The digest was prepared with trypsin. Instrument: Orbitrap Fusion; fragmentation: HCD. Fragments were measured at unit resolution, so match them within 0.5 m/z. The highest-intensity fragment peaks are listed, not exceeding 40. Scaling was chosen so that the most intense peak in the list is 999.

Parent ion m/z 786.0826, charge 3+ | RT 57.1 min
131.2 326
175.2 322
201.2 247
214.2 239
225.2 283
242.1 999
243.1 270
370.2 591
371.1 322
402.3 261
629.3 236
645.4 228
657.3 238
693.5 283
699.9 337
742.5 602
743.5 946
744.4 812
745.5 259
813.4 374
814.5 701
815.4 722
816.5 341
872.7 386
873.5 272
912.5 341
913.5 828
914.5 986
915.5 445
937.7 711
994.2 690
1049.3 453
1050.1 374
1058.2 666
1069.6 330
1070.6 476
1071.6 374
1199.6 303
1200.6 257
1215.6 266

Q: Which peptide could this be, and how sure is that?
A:
  LQQIEEETGLTIEQVKDINR [very high, 99%]

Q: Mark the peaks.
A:
mz,ion
175.2,y1
402.3,y3
645.4,y5
1215.6,y10
693.5,y12++
937.7,y16++
994.2,y17++
1058.2,y18++
242.1,b2
370.2,b3
225.2,b2-NH3
214.2,a2
872.7,y7 or y15++

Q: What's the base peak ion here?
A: m/z 242.1 corresponds to b2, i.e. the first 2 residues (LQ), charge 1+.

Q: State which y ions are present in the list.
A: y1, y3, y5, y10, y12, y16, y17 and y18.

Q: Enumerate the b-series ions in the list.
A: b2 and b3.